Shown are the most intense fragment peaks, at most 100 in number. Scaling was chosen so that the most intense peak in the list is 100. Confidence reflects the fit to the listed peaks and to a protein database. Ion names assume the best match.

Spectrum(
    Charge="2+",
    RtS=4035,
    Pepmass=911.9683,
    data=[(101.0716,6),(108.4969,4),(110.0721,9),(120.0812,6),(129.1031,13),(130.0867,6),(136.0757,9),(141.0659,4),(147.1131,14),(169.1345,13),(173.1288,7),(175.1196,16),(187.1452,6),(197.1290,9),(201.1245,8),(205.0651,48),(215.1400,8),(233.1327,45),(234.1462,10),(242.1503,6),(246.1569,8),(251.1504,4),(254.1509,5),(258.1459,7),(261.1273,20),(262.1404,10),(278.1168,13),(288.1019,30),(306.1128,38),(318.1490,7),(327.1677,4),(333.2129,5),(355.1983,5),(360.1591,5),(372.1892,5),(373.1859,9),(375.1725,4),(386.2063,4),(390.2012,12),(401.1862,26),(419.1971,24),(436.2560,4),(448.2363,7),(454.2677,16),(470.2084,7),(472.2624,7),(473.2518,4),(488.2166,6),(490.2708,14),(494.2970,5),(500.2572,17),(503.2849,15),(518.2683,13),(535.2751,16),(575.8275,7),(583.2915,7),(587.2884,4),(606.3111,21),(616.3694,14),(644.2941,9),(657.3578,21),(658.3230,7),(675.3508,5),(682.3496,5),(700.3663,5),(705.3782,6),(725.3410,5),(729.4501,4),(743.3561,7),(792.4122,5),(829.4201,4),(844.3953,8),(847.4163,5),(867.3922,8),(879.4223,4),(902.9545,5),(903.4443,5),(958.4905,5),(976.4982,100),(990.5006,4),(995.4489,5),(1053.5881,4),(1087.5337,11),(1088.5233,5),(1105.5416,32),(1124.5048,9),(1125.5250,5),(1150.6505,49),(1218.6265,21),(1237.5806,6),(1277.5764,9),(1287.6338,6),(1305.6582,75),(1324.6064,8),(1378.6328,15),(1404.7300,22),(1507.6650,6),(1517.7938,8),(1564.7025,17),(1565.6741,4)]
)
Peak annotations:
- 976.4982: y10
- 1305.6582: y13
- 205.0651: b2
- 306.1128: b3
- 1105.5416: y11
- 288.1019: b3-H2O
- 401.1862: b4-H2O
- 419.1971: b4
- 1404.7300: y14
- 1218.6265: y12
- 606.3111: y6
- 500.2572: b5-H2O
- 454.2677: b5-CH4SO
- 535.2751: y5
- 147.1131: y1
- 490.2708: a5
- 518.2683: b5
- 278.1168: a3
- 129.1031: y1-H2O
- 1087.5337: y11-H2O
- 234.1462: y2
- 197.1290: int. TL-H2O
- 201.1245: int. SL
- 215.1400: int. TL
- 448.2363: y4
- 173.1288: int. SL-CO
- 258.1459: int. SVA
- 130.0867: y1-NH3
- 705.3782: y7
- 187.1452: int. TL-CO
- 333.2129: y3
- 355.1983: b4-CH4SO
- 958.4905: y10-H2O
- 903.4443: precursor-NH3^2
- 792.4122: y8
- 700.3663: b7-H2O
- 902.9545: precursor-H2O^2
- 1088.5233: y11-NH3
- 141.0659: b2-CH4SO
- 829.4201: b8-H2O
- 587.2884: b6-H2O
Leading candidate: M(ox)GTLVSLEPSSVASDVSK (prob. 0.99)
Modifications: oxidation on M1
Molecular formula: C76H131N19O30S
Theoretical neutral mass: 1821.9030 Da
Precursor error: +10.4 ppm
Explained intensity: 56%
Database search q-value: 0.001
Protein: Proteasome assembly chaperone 3 (PSMG3, Q9BT73)
Residues: 42-59
Measured neutral mass: 1821.922 Da

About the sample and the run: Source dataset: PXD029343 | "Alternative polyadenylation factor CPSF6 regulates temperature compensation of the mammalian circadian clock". Derived from Homo sapiens. The study asks how knockdown of the polyadenylation factor CPSF6 alters temperature compensation of the circadian clock in human U-2 OS cells. Control (non-silencing shRNA) and CPSF6 knockdown cells were grown at 32, 37 and 39 °C in four replicates each. Proteomes were compared alongside 3′-end RNA-seq. Experimental condition: strain: U-2 OS; material: cells. Protease used: trypsin. Instrument: Q Exactive HF, HCD.